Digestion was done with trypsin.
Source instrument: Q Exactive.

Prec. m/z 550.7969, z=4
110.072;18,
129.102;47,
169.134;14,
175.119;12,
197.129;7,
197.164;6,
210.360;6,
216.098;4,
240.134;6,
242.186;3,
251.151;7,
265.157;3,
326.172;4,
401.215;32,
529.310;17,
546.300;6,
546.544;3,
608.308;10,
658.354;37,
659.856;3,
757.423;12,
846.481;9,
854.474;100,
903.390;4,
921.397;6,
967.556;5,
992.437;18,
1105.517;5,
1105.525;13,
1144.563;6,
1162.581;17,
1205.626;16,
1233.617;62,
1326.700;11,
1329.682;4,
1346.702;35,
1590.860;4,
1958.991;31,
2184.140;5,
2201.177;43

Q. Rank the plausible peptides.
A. KIHINMHGSSGALPVEKPER (almost certain)

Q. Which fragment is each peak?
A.
175.119 y1
401.215 y3
529.310 y4
265.157 y4^2
658.354 y5
757.423 y6
854.474 y7
967.556 y8
1326.700 y13
1958.991 y18
242.186 b2
1162.581 b11
1233.617 b12
1346.702 b13
1144.563 b11-18
608.308 b12-18^2
1329.682 b13-17
1205.626 a12
546.300 p-18^4
546.544 p-17^4
169.134 int(PV-28)
197.129 int(PV)
216.098 int(SGA)
251.151 int(IH)
326.172 int(PVE)
110.072 imm(H)

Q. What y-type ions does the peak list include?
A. y1, y3, y4, y5, y6, y7, y8, y13 and y18.

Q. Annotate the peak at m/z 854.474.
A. The signal at m/z 854.474 is annotated y7: the last 7 residues (PVEKPER), charge 1+.

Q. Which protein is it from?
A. Sucrose-6-phosphate hydrolase (sacA, P07819), residues 351 to 370.